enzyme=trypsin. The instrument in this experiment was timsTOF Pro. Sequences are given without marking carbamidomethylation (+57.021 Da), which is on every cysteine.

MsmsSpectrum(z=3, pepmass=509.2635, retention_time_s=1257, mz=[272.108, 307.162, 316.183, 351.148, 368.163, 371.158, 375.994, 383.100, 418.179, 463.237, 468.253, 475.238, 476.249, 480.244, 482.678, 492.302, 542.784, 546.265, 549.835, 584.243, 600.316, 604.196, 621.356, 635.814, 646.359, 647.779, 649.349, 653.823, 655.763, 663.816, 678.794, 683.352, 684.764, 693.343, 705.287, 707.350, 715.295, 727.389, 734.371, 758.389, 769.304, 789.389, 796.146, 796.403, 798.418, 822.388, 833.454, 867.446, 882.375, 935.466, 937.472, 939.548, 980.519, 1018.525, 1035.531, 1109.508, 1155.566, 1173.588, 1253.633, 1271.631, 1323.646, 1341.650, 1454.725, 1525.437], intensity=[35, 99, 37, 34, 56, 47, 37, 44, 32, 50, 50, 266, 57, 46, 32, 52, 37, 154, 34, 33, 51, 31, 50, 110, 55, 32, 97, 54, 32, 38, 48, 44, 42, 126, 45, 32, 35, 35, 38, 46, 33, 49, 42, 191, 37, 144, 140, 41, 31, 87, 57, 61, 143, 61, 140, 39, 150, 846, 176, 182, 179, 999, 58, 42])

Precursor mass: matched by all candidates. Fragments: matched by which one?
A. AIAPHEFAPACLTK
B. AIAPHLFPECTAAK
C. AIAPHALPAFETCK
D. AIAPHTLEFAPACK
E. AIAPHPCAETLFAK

D, that is, AIAPHTLEFAPACK. The b and y ion matches total 4 for A, 4 for B, 4 for C, 11 for D and 4 for E.

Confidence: high
Peak annotations: 475.238 = y4; 546.265 = y5; 635.814 = y11^2; 693.343 = y6; 822.388 = y7; 833.454 = b8; 935.466 = y8; 980.519 = b9; 1155.566 = y10-H2O; 1173.588 = y10; 1323.646 = y12-H2O; 1341.650 = y12; 1454.725 = y13